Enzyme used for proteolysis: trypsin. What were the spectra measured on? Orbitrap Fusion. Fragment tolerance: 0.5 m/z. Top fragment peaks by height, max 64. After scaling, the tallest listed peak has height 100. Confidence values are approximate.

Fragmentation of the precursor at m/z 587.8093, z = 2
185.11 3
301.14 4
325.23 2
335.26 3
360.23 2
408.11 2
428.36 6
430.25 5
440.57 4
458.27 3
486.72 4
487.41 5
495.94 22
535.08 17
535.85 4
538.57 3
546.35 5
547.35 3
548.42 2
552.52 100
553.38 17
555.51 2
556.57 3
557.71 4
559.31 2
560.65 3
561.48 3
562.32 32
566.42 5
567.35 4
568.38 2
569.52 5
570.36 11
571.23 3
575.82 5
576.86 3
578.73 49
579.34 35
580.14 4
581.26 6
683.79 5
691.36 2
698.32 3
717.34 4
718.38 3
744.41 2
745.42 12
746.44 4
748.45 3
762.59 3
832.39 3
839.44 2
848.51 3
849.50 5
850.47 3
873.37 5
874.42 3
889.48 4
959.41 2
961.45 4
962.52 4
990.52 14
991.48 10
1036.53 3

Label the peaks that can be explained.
[(535.08, "y5"), (745.42, "y7 +PI"), (832.39, "y8 +S"), (889.48, "y9 +G"), (990.52, "y10 +T"), (495.94, "y10++"), (552.52, "y11++ +I"), (185.11, "b2 +AI"), (430.25, "b5 +TGS"), (325.23, "b4-H2O"), (578.73, "precursor-H2O++"), (746.44, "y7 isotope"), (991.48, "y10 isotope")]

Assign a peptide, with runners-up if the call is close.
AITGSPIAMEGK [secure]